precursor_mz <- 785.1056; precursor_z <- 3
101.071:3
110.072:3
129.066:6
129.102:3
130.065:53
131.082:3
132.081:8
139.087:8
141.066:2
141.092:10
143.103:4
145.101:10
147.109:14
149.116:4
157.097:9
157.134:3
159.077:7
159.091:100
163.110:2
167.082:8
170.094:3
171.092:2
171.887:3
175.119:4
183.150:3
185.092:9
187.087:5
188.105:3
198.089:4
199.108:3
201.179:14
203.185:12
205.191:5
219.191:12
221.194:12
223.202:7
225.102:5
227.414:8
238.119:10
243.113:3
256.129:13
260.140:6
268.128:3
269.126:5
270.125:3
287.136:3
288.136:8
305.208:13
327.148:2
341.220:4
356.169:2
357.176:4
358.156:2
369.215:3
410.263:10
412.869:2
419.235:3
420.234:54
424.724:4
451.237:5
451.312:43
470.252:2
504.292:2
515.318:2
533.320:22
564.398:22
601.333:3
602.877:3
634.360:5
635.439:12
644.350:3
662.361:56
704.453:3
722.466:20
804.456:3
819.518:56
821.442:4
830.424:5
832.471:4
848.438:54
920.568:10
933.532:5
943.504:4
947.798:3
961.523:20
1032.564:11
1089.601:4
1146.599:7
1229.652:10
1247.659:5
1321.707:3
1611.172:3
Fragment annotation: {"immonium W": 159.091, "b3": 662.361, "y5": 819.518, "b4": 848.438, "b1": 420.234, "y1": 451.312, "b2": 533.320, "y2": 564.398, "y4": 722.466, "b5": 961.523, "tag ion": 305.208, "internal PSA": 256.129, "y3": 635.439, "b6": 1032.564, "internal PSA-18": 238.119, "y5(2+)": 410.263, "y6": 920.568, "internal PS-28": 157.097, "internal PS": 185.092, "internal PS-18": 167.082, "internal GT": 159.077, "b8": 1146.599, "internal AG": 129.066, "a3": 634.360, "b9": 1247.659, "a5": 933.532, "b4-18": 830.424, "b5-18": 943.504, "internal TPSA": 357.176, "internal TP": 199.108, "b3-18": 644.350, "internal AG-28": 101.071, "internal GT-28": 131.082, "y4-18": 704.453, "internal GT-18": 141.066}
Peptide call: [iTRAQ8plex]-N[Deamidated]LEWIAGGTWTPSALK[iTRAQ8plex]
Match probability: 99%
Formula: C95[13C]14H169N25[15N]2O30
Calculated monoisotopic mass: 2352.2939 Da
Precursor mass error: +0.5 ppm
Explained intensity: 65%
Taxon: Capra hircus
Precursor neutral mass: 2352.295 Da
Residues whose order the peaks leave open: none

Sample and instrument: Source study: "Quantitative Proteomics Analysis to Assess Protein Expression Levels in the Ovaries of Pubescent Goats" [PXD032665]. Organism of origin: Capra hircus. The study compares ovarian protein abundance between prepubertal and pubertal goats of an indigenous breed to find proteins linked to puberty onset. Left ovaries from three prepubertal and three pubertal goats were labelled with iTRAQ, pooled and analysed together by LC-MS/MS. Sample details: strain: Anhui white goat; material: ovary; itraq mix: prepubertal and pubertal ovaries. Cleaved with trypsin. Data were collected on Q Exactive HF.